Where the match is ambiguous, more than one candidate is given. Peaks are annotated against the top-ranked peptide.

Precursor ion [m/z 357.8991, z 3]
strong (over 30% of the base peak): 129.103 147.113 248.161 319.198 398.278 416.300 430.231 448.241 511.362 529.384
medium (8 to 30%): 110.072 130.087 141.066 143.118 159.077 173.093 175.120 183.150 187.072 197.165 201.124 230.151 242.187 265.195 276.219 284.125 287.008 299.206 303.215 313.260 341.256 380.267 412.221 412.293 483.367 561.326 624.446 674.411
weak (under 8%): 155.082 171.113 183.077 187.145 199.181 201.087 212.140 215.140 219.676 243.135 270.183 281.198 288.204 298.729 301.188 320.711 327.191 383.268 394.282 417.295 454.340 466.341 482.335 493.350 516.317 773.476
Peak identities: 147.113 = y(1), 248.161 = y(2), 319.198 = y(3), 448.241 = y(4), 561.326 = y(5), 674.411 = y(6), 773.476 = y(7), 171.113 = b(2), 299.206 = b(3), 398.278 = b(4), 511.362 = b(5), 624.446 = b(6), 129.103 = y(1)-H2O, 130.087 = y(1)-NH3, 230.151 = y(2)-H2O, 301.188 = y(3)-H2O, 430.231 = y(4)-H2O, 281.198 = b(3)-H2O, 380.267 = b(4)-H2O, 493.350 = b(5)-H2O, 143.118 = a(2), 483.367 = a(5), 155.082 = internal AT-H2O, 173.093 = internal AT, 183.077 = internal EA-H2O, 201.087 = internal EA, 215.140 = internal IE-CO, 242.187 = internal LK, 243.135 = internal IE, 341.256 = internal LKV, 454.340 = internal LKVL
Peptide candidates:
1. GLKVLIEATK, probability 99%
PTMs: none
Elemental formula: C49H90N12O14
Monoisotopic mass: 1070.6699 Da
Precursor mass error: +5.1 ppm
Matched intensity: 69%
Protein's organism: Homo sapiens
Observed mass: 1070.675 Da
Order taken from the database: G1-L2

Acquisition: The sample analysed here came from Homo sapiens. Protein digestion was performed with trypsin. Precursors were fragmented using HCD.